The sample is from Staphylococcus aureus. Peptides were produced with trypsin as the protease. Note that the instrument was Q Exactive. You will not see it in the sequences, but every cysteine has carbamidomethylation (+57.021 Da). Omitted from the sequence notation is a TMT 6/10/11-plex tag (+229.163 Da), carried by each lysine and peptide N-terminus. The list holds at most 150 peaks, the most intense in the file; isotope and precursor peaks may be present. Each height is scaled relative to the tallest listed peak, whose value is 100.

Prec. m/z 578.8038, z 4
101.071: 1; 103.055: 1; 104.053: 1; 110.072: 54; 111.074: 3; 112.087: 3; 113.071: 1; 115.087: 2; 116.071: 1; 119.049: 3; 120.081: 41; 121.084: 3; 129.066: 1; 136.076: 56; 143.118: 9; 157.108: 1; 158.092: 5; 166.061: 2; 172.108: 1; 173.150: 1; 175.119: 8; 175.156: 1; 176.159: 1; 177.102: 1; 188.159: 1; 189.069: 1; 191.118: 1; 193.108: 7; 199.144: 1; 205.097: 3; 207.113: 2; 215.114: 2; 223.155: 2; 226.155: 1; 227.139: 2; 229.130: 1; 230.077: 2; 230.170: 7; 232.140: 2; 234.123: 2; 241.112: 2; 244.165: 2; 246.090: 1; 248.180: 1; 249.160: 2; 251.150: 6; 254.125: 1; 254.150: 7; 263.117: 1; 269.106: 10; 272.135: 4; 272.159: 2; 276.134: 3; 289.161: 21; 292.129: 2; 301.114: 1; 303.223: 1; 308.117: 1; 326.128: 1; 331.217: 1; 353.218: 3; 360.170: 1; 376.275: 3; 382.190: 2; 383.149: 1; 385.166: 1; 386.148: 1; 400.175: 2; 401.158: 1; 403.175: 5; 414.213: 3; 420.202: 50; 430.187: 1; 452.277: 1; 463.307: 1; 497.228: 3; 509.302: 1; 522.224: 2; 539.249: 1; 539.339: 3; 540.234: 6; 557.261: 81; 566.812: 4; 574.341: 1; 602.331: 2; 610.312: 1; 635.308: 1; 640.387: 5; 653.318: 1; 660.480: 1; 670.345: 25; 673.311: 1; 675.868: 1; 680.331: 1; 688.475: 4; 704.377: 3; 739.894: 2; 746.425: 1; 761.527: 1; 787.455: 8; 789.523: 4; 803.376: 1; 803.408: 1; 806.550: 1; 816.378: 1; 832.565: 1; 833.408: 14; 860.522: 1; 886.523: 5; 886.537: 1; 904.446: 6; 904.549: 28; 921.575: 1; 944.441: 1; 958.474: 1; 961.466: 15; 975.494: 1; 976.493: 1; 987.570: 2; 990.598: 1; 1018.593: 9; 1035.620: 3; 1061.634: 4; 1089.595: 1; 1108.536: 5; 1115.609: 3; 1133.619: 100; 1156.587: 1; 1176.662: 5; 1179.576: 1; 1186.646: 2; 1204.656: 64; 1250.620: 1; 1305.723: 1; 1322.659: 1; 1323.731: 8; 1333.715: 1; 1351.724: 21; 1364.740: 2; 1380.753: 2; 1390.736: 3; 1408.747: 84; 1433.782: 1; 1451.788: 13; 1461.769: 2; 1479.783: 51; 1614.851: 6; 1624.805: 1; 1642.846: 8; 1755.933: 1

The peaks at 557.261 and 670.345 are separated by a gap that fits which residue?
The distance between the peaks is 113.084, which fits the residue mass of leucine or isoleucine (L/I), 113.084.

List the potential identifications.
{"TKTDNDAFGAYLHMGGR": "almost certain, 99%"}

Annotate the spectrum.
101.071 (GA-CO internal), 104.053 (immonium M), 110.072 (immonium H), 111.074 (immonium H isotope), 112.087 (immonium R-NH3), 120.081 (immonium F), 121.084 (immonium F isotope), 129.066 (GA internal), 136.076 (immonium Y), 157.108 (y1-H2O), 158.092 (y1-NH3), 175.119 (y1), 177.102 (FG-CO internal), 189.069 (MG internal), 205.097 (FG internal), 215.114 (y2-NH3), 223.155 (LH-CO internal), 230.077 (DN internal), 230.170 (intact tag), 232.140 (y2), 241.112 (HM-CO internal), 246.090 (MGG internal), 251.150 (LH internal), 269.106 (HM internal), 272.135 (y3-NH3), 276.134 (AFG internal), 289.161 (y3), 292.129 (GAY internal), 301.114 (NDA internal), 303.223 (a1), 326.128 (HMG internal), 331.217 (b1), 382.190 (LHM internal), 383.149 (HMGG internal), 403.175 (y4-NH3), 414.213 (YLH internal), 420.202 (y4), 540.234 (y5-NH3), 557.261 (y5), 574.341 (KTD internal), 653.318 (y6-NH3), 660.480 (a2), 670.345 (y6), 688.475 (b2), 761.527 (a3), 789.523 (b3), 816.378 (y7-NH3), 833.408 (y7), 886.537 (b4-H2O), 904.446 (y8), 904.549 (b4), 944.441 (y9-NH3), 961.466 (y9), 990.598 (a5), 1018.593 (b5), 1108.536 (y10), 1115.609 (b6-H2O), 1133.619 (b6), 1176.662 (a7), 1179.576 (y11), 1186.646 (b7-H2O), 1204.656 (b7), 1323.731 (a8), 1333.715 (b8-H2O), 1351.724 (b8), 1380.753 (a9), 1390.736 (b9-H2O), 1408.747 (b9), 1451.788 (a10), 1461.769 (b10-H2O), 1479.783 (b10), 1614.851 (a11), 1642.846 (b11), 1755.933 (b12)